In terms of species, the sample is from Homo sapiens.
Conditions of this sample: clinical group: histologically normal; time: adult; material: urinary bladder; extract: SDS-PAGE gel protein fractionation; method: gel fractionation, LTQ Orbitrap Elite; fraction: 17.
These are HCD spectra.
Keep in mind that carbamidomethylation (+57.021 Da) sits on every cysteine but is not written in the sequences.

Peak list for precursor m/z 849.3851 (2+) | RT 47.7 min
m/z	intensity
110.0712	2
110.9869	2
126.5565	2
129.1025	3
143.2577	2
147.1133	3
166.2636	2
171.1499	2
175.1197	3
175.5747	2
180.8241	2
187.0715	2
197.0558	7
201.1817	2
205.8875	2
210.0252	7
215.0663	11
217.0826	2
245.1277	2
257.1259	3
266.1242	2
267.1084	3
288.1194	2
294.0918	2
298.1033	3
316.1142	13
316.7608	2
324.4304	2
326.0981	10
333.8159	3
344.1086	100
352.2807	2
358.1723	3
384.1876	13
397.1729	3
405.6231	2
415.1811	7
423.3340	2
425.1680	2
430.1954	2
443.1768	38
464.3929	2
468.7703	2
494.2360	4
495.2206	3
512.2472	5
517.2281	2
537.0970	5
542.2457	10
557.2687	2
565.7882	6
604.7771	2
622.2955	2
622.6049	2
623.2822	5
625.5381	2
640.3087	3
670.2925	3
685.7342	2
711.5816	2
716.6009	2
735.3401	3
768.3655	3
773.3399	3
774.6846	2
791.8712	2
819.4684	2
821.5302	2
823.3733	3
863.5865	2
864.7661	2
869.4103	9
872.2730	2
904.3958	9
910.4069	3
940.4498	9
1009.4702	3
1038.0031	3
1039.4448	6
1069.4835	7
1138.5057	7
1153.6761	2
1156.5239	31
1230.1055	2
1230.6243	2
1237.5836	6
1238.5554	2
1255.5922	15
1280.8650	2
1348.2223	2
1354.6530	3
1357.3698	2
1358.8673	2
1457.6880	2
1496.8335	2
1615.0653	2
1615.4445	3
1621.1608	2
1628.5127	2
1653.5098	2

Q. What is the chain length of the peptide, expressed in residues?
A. Residue count: 15.

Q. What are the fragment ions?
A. 110.07: immonium H, 187.07: a2, 197.06: b2-H2O, 215.07: b2, 217.08: int(SE), 257.13: int(QQ), 266.12: int(QH), 267.11: int(HE), 288.12: int(SEA), 316.11: a3, 326.10: b3-H2O, 344.11: b3, 358.17: int(TQQ), 384.19: y3, 415.18: a4, 425.17: b4-H2O, 430.20: int(EATQ), 443.18: b4, 494.24: y4-H2O, 495.22: y4-NH3, 512.25: y4, 542.25: b5, 622.30: y5-H2O, 623.28: y5-NH3, 640.31: y5, 768.37: y6, 869.41: y7, 940.45: y8, 1069.48: y9, 1138.51: y10-H2O, 1156.52: y10, 1237.58: y11-H2O, 1238.56: y11-NH3, 1255.59: y11, 1354.65: y12

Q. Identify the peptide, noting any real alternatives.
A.
* [+42.0106]-DGEVVSEATQQQHEV (confidence 99%)